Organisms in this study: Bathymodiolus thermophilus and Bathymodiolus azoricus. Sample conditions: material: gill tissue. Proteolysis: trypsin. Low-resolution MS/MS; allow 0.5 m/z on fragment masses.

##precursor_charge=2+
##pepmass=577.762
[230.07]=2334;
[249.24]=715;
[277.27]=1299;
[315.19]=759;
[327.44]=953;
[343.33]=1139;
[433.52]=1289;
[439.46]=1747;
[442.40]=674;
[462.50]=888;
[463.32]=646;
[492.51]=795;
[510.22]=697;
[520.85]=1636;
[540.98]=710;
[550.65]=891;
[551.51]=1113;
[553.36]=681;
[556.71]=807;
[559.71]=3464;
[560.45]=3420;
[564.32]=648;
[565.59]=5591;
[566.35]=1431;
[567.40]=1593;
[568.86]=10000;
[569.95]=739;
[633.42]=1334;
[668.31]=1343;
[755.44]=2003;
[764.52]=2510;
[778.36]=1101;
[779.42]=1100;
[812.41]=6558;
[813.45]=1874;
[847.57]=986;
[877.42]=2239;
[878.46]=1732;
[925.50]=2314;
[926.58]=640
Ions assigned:
510.22 y4
567.40 y5 +G
668.31 y6 +T
755.44 y7 +S
812.41 y8 +G
925.50 y9 +L
230.07 b2 +DN
343.33 b3 +L
877.42 b9
315.19 a3
568.86 precursor-H2O(2+)
813.45 y8 isotope
926.58 y9 isotope
Peptide matches:
* DNLGSTGTMMK [99%]
Elemental formula: C45H79N13O18S2 | Bond coverage: 7 of 10